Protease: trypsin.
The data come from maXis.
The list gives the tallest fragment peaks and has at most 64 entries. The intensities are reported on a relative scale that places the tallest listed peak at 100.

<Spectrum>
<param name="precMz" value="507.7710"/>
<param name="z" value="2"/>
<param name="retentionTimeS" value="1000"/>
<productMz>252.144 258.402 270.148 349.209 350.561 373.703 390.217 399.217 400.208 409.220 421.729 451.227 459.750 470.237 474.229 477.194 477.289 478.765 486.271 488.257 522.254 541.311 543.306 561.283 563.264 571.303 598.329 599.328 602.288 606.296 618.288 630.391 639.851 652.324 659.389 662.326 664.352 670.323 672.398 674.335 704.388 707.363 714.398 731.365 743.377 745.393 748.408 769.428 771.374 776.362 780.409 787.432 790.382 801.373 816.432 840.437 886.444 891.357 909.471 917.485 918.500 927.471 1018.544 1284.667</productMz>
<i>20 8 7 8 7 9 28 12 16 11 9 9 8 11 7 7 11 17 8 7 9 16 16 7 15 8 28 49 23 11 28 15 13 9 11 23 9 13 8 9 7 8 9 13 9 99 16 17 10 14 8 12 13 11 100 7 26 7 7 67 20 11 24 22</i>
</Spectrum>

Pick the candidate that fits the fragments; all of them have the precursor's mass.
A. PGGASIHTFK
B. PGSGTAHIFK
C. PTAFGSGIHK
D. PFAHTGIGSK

It is C, PTAFGSGIHK. Count the b and y ions that match: 1 for A, 1 for B, 9 for C and 1 for D.

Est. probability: 99%
Ion assignments: 541.31 y5; 598.33 y6; 745.39 y7; 816.43 y8; 917.49 y9; 270.15 b3; 474.23 b5; 618.29 b7; 731.37 b8; 400.21 y8-NH3++